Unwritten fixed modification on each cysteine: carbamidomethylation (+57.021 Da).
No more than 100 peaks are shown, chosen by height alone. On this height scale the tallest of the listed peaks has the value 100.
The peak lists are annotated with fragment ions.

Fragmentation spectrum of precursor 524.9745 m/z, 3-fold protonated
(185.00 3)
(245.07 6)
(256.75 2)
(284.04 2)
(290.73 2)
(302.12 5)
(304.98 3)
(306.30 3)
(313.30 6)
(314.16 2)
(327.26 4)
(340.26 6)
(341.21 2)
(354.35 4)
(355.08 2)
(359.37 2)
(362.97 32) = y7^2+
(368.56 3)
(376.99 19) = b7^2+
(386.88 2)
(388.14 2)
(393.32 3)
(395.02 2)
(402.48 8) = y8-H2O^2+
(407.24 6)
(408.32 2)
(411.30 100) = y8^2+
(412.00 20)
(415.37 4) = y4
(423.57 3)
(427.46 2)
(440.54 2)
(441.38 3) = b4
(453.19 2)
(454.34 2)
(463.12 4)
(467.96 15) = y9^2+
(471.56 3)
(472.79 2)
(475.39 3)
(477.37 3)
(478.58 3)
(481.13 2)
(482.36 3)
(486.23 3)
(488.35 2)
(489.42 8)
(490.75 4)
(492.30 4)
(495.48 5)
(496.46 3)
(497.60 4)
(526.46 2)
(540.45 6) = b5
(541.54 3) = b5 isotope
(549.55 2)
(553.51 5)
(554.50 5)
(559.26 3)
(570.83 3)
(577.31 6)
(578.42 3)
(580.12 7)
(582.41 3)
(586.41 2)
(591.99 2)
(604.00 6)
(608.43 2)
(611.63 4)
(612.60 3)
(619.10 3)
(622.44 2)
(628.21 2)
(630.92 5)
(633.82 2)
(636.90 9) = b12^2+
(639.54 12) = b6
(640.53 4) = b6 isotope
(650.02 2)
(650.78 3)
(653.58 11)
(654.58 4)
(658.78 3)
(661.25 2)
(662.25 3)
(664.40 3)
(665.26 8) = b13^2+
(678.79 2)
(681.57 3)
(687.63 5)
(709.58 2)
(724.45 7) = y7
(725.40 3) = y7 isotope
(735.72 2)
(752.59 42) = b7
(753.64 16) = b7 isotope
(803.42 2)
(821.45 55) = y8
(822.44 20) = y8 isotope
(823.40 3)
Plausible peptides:
#1 AKKIVVLPGDHIGPE: 99%
Elemental formula: C72H121N19O20 | Calculated monoisotopic mass: 1571.9035 Da | Cleavages seen: 8 of 14 | Protein match: 3-isopropylmalate dehydrogenase (leu1, P18869) | Residues: 3-17 | Stretches of unproven order: A1-I4, G9-H11, P14-E15

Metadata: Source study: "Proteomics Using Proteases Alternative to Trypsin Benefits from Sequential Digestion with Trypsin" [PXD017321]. The biological source of the sample is Schizosaccharomyces pombe OY26. Sample conditions: strain: oy26; material: whole cell lysate; extract: in-gel digest with GluC. Enzymatic digestion was performed using Glu-C. Peptides were fragmented with CID and the spectra were recorded on LTQ Orbitrap Elite. The fragment scans are low resolution (about ±0.5 m/z).